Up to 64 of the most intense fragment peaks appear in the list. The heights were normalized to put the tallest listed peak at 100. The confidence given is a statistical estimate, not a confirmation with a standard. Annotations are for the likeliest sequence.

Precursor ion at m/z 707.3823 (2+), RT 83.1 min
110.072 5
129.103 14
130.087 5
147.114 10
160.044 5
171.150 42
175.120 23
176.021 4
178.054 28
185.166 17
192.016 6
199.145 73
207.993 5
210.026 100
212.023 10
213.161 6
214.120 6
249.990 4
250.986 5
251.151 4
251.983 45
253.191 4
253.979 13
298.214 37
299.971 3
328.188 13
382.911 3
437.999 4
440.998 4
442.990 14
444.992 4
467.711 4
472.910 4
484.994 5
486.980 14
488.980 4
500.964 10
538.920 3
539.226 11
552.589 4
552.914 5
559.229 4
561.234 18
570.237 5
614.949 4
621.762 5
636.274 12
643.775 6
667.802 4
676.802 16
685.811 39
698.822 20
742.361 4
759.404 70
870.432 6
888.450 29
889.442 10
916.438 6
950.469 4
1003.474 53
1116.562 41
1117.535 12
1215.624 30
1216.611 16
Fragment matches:
- y1 +R, 175.120
- y7, 759.404
- y8 +E, 888.450
- y9 +D, 1003.474
- y10 +L, 1116.562
- y11 +V, 1215.624
- b2 +VV, 199.145
- b3 +V, 298.214
- y8-H2O, 870.432
- a2, 171.150
- internal-VL-CO, 185.166
- internal-VL, 213.161
- internal-VLD, 328.188
Top hit: VVVLDEPTSALDR 99%
Mods: none
Molecular formula: C61H104N16O22
Theoretical neutral mass: 1412.7511 Da
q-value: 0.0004
Order not shown by the fragments: P7-D12

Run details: Proteins were digested with trypsin. The experiment used Q Exactive as its mass spectrometer.